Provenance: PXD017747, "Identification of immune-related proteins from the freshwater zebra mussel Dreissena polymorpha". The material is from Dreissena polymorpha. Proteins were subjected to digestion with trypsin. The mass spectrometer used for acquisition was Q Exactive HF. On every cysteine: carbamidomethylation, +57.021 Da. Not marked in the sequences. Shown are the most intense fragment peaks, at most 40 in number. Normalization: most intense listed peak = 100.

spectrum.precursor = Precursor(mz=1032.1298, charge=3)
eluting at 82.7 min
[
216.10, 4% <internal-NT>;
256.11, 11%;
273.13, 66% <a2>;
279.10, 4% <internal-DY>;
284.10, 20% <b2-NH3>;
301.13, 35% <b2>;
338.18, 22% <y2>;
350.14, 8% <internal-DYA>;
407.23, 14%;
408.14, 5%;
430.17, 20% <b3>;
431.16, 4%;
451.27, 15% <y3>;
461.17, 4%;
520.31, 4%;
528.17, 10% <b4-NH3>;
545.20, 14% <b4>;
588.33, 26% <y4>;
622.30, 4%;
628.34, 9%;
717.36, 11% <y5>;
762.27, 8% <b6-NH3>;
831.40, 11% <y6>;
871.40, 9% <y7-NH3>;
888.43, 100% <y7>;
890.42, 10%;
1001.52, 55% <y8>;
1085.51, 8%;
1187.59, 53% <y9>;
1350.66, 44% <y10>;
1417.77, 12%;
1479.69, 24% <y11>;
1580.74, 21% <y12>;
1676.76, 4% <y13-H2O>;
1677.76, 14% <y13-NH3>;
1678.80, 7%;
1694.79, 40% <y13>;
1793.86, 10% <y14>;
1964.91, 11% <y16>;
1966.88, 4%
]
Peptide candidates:
  NWEDYAFGFGNVNTEYWIGNEHLYR, probability 0.99
PTMs: none; Chemical formula: C144H188N36O42; Matched intensity: 87%; Bonds covered: 17 of 24; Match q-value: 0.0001; Source protein: Fibrinogen C-terminal domain-containing protein (DPMN_007927, A0A9D4MU65); Precursor neutral mass: 3093.368 Da; Order not shown by the fragments: N1-W2, Y5-F9, G10-N11, Y24-R25